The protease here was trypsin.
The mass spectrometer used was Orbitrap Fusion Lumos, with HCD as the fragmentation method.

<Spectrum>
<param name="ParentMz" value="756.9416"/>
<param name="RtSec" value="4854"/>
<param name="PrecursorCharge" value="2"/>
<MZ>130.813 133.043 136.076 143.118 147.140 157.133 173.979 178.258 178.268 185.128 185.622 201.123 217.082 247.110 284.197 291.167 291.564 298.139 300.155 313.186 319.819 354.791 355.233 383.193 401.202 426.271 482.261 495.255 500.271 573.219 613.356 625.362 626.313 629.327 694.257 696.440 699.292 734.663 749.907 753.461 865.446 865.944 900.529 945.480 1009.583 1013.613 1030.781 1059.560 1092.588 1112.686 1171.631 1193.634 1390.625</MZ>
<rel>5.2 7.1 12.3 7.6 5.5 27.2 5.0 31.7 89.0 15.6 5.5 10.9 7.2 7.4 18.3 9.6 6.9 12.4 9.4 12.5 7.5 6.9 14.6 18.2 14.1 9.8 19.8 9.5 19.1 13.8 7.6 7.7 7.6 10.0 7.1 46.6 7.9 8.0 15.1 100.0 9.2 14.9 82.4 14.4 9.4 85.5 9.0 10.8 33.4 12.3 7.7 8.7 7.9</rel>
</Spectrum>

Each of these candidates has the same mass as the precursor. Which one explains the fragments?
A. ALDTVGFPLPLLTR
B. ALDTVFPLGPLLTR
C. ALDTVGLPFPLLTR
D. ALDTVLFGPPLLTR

Option D: ALDTVLFGPPLLTR. Matched b and y ions: 6 for A, 6 for B, 6 for C and 10 for D.

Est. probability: 0.99
Annotated peaks: 696.440 (y6) | 753.461 (y7) | 900.529 (y8) | 1013.613 (y9) | 1112.686 (y10) | 185.128 (b2) | 300.155 (b3) | 401.202 (b4) | 500.271 (b5) | 613.356 (b6) | 383.193 (b4-H2O) | 482.261 (b5-H2O) | 157.133 (a2) | 201.123 (internal-TV) | 217.082 (internal-DT)
Likely also present: GLIAAIC[Carbamidomethyl]AGPTALLAHEIGFGSK/3 at m/z 756.41, with 284.197 (b3) | 291.167 (y3) | 355.233 (b4) | 426.271 (b5) | 495.255 (y5) | 945.480 (y9)